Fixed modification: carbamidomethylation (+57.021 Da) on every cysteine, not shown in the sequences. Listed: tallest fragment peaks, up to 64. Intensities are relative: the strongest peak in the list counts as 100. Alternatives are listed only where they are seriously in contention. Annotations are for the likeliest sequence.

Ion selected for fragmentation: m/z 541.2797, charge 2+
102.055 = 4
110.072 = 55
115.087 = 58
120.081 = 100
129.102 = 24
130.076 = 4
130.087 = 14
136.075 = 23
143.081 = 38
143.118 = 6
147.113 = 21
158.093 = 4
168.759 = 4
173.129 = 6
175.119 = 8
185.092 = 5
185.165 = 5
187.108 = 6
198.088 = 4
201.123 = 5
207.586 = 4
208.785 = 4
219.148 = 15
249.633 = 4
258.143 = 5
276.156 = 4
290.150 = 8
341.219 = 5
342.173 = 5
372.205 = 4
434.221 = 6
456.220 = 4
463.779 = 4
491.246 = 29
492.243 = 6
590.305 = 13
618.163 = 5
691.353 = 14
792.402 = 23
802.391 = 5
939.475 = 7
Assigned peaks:
- 102.055: E immonium
- 115.087: a1
- 120.081: F immonium
- 129.102: y1-H2O
- 130.087: y1-NH3
- 143.081: b1
- 147.113: y1
- 173.129: TV-CO internal
- 201.123: TV internal
- 258.143: y2-H2O
- 276.156: y2
- 290.150: b2
- 434.221: y4
- 491.246: y5
- 492.243: b4
- 590.305: y6
- 691.353: y7
- 792.402: y8
- 939.475: y9
Best match: [+43.0058]-VFTTVGSAEK
Confidence in the match: confident
Other candidates: nothing close
Monoisotopic mass: 1080.5451 Da
Precursor error: -0.3 ppm
Matched intensity: 68%
From protein: Fatty acid synthase (FASN, P49327)
Protein's organism: Homo sapiens
Precursor neutral mass: 1080.545 Da

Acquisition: In terms of species, the sample is from Homo sapiens. Recorded for this sample: material: liver tissue; method: LC-MS/MS, Q Exactive HF. Enzyme: trypsin. How were the ions fragmented? By HCD.